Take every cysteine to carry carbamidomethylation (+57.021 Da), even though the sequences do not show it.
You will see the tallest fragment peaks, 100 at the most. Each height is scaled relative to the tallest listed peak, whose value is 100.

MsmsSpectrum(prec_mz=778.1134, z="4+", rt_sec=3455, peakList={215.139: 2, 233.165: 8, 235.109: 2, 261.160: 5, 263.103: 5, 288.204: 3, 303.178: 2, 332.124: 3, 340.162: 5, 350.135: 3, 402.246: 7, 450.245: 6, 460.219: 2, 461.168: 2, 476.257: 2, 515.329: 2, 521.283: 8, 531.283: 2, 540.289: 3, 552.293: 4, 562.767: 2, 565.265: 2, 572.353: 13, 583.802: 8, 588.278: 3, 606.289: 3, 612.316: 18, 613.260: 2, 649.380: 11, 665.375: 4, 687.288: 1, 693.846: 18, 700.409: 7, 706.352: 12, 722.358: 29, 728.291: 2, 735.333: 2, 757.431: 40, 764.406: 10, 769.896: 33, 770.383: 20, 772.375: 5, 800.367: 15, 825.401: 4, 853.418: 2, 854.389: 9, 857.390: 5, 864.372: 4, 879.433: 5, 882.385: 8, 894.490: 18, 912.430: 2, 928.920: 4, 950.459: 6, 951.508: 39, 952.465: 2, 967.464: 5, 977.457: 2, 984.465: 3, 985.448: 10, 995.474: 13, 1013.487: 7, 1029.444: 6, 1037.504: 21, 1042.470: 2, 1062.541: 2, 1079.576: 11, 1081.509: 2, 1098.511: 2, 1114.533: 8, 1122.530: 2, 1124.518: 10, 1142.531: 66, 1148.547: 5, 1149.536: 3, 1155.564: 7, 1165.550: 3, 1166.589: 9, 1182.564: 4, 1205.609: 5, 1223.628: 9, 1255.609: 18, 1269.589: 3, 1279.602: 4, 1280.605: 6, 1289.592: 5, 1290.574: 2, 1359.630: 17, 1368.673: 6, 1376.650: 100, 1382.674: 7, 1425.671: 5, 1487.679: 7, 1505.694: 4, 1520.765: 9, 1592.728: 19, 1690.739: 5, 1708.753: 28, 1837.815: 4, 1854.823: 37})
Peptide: IFGPHLCSTEIFDSEPNQSADDKAFQR
Confidence: very strong, 99%
Error: -0.1 ppm | Backbone bonds with an ion: 22 of 26 | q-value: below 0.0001 | Source protein: PCI domain-containing protein (SMACR_04308, A0A8S9A2G9) | Position in protein: 345-371 | Species: Sordaria macrospora | Measured neutral mass: 3108.424 Da
Assigned peaks: 233.17 a2+ | 235.11 FD-CO internal | 261.16 b2+ | 263.10 FD internal | 303.18 y2+ | 332.12 FDS-H2O internal | 340.16 PNQ internal | 350.14 FDS internal | 450.25 y3+ | 521.28 y4+ | 552.29 b5+ | 562.77 b10-H2O++ | 613.26 PNQSAD internal | 649.38 y5+ | 665.38 b6+ | 764.41 y6+ | 825.40 b7+ | 854.39 y15++ | 879.43 y7+ | 912.43 b8+ | 950.46 y8+ | 984.47 y17++ | 995.47 b9-H2O+ | 1013.49 b9+ | 1037.50 y9+ | 1114.53 a10+ | 1124.52 b10-H2O+ | 1142.53 b10+ | 1148.55 y10-NH3+ | 1165.55 y10+ | 1255.61 b11+ | 1279.60 y11+ | 1359.63 y12-NH3+ | 1376.65 y12+ | 1487.68 y13-H2O+ | 1505.69 y13+ | 1592.73 y14+ | 1690.74 y15-NH3+ | 1837.82 y16-NH3+ | 1854.82 y16+
Probably mixed in: LLM[+15.9949]TNNFPEFTGR, 2+, precursor 778.38. Ions: 706.35 y6+ | 853.42 y7+ | 967.46 y8+ | 1081.51 y9+

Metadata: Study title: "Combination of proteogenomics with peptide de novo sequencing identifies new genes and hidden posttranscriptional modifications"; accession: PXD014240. Sampled organism(s): Sordaria macrospora. Experimental condition: strain: R19027 (wild type); genotype: wild type; genome: PRJNA391581; material: mycelium; time: 7 days; medium: BMM liquid medium; method: trypsin digestion, pH 8. Proteins were digested with trypsin.